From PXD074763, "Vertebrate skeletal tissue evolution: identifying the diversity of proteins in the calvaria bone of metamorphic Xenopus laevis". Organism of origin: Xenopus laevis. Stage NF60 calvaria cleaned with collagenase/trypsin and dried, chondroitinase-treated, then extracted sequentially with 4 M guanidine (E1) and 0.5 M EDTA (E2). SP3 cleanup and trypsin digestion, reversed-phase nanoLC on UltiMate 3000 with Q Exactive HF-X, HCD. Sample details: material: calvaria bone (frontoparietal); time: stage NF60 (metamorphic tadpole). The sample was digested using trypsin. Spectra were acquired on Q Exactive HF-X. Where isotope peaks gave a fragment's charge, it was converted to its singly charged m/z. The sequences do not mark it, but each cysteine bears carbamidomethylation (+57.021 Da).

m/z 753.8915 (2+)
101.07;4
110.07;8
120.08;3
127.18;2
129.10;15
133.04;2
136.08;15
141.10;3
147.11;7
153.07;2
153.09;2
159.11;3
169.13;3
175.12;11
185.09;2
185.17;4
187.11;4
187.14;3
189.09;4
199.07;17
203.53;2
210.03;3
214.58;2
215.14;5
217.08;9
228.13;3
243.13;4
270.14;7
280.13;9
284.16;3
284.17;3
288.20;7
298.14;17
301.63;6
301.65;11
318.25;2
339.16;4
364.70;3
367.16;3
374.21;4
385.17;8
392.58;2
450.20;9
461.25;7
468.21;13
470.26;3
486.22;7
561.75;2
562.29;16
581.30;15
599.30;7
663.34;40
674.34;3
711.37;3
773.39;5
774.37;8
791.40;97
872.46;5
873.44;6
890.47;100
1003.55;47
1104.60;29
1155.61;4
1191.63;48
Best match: ESVSTLVQTTSAGAR
Chance of being right: 0.99
Close rivals: none in contention
Elemental formula: C61H107N19O25
Theoretical neutral mass: 1505.7686 Da
Precursor mass error: -0.1 ppm
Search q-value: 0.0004
Order taken from the database: E1-S2, A12-A14
What each peak is:
175.12  y1
374.21  y4
461.25  y5
562.29  y6
663.34  y7
791.40  y8
890.47  y9
1003.55  y10
1104.60  y11
1191.63  y12
217.08  b2
773.39  y8-H2O
774.37  y8-NH3
872.46  y9-H2O
873.44  y9-NH3
199.07  b2-H2O
298.14  b3-H2O
385.17  b4-H2O
486.22  b5-H2O
599.30  b6-H2O
189.09  a2
159.11  internal SV-CO
187.11  internal SV
187.14  internal TL-CO
215.14  internal TL
228.13  internal VQ
101.07  immonium Q